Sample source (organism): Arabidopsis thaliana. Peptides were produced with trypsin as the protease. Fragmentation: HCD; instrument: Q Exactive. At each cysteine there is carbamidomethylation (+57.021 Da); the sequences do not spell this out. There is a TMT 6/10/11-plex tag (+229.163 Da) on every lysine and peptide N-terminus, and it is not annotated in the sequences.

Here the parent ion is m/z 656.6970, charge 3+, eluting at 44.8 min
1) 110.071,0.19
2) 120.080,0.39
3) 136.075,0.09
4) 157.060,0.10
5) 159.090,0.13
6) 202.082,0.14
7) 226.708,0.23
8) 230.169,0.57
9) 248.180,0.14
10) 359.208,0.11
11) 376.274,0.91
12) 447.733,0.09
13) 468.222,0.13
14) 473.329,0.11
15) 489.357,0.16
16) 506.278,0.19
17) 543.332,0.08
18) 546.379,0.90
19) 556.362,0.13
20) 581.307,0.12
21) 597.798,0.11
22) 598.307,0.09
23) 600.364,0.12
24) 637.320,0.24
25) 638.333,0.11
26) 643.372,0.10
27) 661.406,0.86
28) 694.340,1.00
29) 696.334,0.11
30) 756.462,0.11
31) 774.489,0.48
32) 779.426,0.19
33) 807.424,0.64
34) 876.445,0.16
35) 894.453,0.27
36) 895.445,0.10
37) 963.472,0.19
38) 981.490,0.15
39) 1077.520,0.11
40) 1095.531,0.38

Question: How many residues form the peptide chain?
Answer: Its length is 14 residues.

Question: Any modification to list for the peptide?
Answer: No, none to report.

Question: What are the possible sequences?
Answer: EFMGLSSNVLDGLK, almost certain

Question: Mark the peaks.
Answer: 376.27 -> y1; 489.36 -> y2; 546.38 -> y3; 661.41 -> y4; 774.49 -> y5; 359.21 -> b1; 506.28 -> b2; 637.32 -> b3; 694.34 -> b4; 807.42 -> b5; 894.45 -> b6; 981.49 -> b7; 1095.53 -> b8; 876.45 -> b6-H2O; 963.47 -> b7-H2O; 1077.52 -> b8-H2O; 779.43 -> a5; 202.08 -> int. SN; 120.08 -> imm F; 230.17 -> tag ion; 638.33 -> b3 isotope; 895.45 -> b6 isotope

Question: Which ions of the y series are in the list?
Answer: y1, y2, y3, y4 and y5.

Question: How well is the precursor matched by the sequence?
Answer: The calculated m/z comes out at 656.7007, for an error of -5.7 ppm.

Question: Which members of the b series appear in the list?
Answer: b1, b2, b3, b4, b5, b6, b7 and b8.